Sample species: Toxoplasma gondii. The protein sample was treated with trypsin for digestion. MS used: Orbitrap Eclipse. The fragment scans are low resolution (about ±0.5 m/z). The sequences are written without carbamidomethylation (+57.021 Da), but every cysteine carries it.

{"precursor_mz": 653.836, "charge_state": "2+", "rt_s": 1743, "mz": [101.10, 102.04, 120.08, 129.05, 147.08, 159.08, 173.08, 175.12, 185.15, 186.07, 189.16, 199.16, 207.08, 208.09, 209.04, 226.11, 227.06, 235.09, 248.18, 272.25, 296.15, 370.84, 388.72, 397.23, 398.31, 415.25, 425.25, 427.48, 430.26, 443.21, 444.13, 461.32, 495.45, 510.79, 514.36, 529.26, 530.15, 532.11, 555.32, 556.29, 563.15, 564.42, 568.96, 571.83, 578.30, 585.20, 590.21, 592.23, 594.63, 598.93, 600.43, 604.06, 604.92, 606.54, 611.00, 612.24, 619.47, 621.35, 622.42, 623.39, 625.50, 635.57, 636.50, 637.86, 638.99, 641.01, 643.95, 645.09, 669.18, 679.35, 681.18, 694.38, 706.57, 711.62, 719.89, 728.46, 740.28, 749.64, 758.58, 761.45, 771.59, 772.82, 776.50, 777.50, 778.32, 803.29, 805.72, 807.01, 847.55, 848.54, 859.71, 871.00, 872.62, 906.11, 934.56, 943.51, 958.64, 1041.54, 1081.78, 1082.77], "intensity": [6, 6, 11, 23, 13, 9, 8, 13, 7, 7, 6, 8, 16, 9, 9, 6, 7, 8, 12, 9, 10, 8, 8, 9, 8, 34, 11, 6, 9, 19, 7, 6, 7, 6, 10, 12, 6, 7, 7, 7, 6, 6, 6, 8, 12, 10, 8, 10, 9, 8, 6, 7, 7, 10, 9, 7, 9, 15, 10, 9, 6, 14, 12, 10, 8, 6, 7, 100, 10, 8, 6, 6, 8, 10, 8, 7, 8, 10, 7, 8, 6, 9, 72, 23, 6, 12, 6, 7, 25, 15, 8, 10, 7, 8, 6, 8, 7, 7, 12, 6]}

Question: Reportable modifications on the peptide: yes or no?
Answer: None to report.

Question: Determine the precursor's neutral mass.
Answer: 1305.657 Da, obtained as 2 × (m/z − 1.00728).

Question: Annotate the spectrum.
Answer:
- 147.08: y1
- 248.18: y2
- 592.23: y6
- 679.35: y7
- 776.50: y8
- 847.55: y9
- 1081.78: y11
- 226.11: b2
- 129.05: y1-H2O
- 758.58: y8-H2O
- 415.25: y9-H2O^2+
- 209.04: b2-NH3
- 296.15: b3-NH3
- 443.21: b4-NH3
- 514.36: b5-NH3
- 943.51: b10-NH3
- 1041.54: b11-H2O
- 101.10: a1
- 645.09: parent-H2O^2+
- 120.08: immonium F
- 444.13: b4-NH3 isotope
- 777.50: y8 isotope
- 848.54: y9 isotope
- 1082.77: y11 isotope

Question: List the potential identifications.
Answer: QPSFAPSSSAVTK
Match probability: 0.99

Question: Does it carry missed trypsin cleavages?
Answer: No site was missed.

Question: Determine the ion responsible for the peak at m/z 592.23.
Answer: The signal at m/z 592.23 corresponds to y6, namely the last 6 residues (SSAVTK), charge 1+.

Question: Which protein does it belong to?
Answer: KH domain protein (TGME49_280370, S8GMW2), residues 69 to 81.